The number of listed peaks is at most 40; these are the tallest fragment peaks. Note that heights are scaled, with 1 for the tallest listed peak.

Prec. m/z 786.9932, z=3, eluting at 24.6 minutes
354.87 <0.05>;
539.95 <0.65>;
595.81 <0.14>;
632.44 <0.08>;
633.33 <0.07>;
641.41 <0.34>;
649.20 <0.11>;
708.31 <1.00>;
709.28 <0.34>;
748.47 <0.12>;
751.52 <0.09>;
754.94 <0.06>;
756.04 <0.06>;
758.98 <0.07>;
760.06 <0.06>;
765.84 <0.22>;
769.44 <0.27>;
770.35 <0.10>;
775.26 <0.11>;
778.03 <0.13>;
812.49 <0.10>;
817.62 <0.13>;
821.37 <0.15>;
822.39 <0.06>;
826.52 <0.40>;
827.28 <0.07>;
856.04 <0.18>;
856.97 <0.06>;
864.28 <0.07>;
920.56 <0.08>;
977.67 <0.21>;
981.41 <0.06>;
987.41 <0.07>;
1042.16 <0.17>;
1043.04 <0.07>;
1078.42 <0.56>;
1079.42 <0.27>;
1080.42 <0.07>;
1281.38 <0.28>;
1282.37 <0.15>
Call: M[+15.9949]EENESQKC[+57.0215]EPC[+57.0215]LPYSADR
Reliability: confident, 99%
Modifications: oxidation on M1, carbamidomethylation on C9 and carbamidomethylation on C12
Chemical formula: C94H147N27O38S3
Calculated monoisotopic mass: 2357.9562 Da
Precursor error: +0.6 ppm
Matched intensity: 76%
Cleavages seen: 10 of 18
Neutral mass: 2357.958 Da
Annotation: [(354.87, "y6(2+)"), (539.95, "y9(2+)"), (641.41, "b10(2+)"), (649.20, "b5"), (708.31, "y6"), (709.28, "y6 13C"), (748.47, "y12(2+)"), (812.49, "y13(2+)"), (817.62, "b13-18(2+) or b13-17(2+)"), (821.37, "y7"), (822.39, "y7 13C"), (826.52, "b13(2+)"), (856.04, "y14(2+)"), (864.28, "b7"), (920.56, "y15(2+)"), (977.67, "y16(2+)"), (981.41, "y8"), (1042.16, "y17(2+)"), (1078.42, "y9"), (1079.42, "y9 13C"), (1281.38, "b10"), (1282.37, "b10 13C")]

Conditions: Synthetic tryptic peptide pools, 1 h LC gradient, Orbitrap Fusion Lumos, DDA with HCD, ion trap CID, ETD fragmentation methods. Recorded for this sample: run type: standard; material: synthetic tryptic peptide pool. Fragmentation mode: CID. Low-resolution MS/MS; allow 0.5 m/z on fragment masses. These are synthetic peptides, not a digest.